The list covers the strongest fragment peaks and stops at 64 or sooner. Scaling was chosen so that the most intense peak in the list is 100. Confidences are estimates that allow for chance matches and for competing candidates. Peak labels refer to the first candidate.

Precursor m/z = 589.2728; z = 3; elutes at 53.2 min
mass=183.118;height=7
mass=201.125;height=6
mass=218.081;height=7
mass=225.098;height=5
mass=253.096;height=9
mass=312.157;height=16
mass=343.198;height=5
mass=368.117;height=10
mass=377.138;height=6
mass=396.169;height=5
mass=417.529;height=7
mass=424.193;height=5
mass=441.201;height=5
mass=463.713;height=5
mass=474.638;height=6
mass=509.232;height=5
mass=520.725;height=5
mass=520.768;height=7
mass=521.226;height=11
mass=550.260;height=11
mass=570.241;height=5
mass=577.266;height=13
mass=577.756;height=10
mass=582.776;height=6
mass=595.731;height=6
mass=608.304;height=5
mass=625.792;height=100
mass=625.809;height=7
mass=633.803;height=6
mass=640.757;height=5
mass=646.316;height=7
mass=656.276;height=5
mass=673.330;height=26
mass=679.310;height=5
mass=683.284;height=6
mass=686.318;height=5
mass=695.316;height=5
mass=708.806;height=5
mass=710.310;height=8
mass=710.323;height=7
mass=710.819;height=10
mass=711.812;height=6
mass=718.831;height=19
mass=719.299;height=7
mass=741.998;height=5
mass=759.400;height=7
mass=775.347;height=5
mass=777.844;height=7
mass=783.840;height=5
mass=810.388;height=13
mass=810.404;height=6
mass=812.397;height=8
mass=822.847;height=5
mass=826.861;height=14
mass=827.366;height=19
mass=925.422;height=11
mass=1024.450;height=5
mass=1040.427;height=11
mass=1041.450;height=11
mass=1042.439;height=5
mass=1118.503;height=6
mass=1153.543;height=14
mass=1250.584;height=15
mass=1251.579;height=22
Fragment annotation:
673.330,y5
810.388,y6 +H
925.422,y7 +D
1040.427,y8 +D
520.725,y8^2
1153.543,y9 +I
577.266,y9^2
1250.584,y10 +P
625.792,y10^2
718.831,y11^2 +W
826.861,y13^2 +SE
201.125,b2 +IS
509.232,y4-NH3
710.323,y11-NH3^2
312.157,b3-H2O
368.117,internal-DDH
441.201,internal-PIDD
710.819,y11-NH3^2 isotope
827.366,y13^2 isotope
1251.579,y10 isotope
Likeliest peptide: ISEWPIDDHFTYSR, probability 99%
Mods: none
Explained intensity: 55%
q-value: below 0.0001
Source protein: Lymphocyte antigen 75 (LY75, O60449)
Location: 877-890
Organism: Homo sapiens

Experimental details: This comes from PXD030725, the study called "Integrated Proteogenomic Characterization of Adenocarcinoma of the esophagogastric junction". The sample was sourced from Homo sapiens. Experimental condition: material: esophagogastric junction tissue. Cleaved with trypsin. MS instrument: autoflex.